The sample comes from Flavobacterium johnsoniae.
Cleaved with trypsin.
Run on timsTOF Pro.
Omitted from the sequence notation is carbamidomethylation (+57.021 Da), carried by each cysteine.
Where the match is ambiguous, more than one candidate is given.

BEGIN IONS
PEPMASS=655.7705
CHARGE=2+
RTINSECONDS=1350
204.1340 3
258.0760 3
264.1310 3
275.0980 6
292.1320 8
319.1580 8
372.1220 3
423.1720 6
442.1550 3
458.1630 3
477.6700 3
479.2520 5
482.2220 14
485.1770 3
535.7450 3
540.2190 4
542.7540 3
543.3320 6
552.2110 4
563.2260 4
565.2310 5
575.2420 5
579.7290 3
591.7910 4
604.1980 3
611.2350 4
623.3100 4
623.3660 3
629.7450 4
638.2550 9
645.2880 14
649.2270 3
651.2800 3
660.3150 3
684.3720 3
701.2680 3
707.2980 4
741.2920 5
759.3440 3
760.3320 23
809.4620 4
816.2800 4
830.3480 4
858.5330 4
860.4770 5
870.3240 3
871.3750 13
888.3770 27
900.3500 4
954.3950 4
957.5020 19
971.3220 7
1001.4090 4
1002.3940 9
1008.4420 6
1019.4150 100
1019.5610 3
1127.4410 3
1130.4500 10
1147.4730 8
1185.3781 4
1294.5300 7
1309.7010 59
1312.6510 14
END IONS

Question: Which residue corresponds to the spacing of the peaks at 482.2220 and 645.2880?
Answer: The two peaks differ by 163.0660; this matches tyrosine (Y), residue mass 163.0633.

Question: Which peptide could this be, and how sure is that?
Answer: YQMENYYDGK
Confidence in the match: confident

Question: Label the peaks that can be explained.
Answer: 204.1340 [y2], 264.1310 [a2], 275.0980 [b2-NH3], 292.1320 [b2], 319.1580 [y3], 423.1720 [b3], 482.2220 [y4], 552.2110 [b4], 565.2310 [y9-H2O 2+], 645.2880 [y5], 649.2270 [b5-NH3], 759.3440 [y6], 888.3770 [y7], 1001.4090 [y8-H2O], 1002.3940 [y8-NH3], 1019.4150 [y8], 1130.4500 [y9-NH3], 1147.4730 [y9]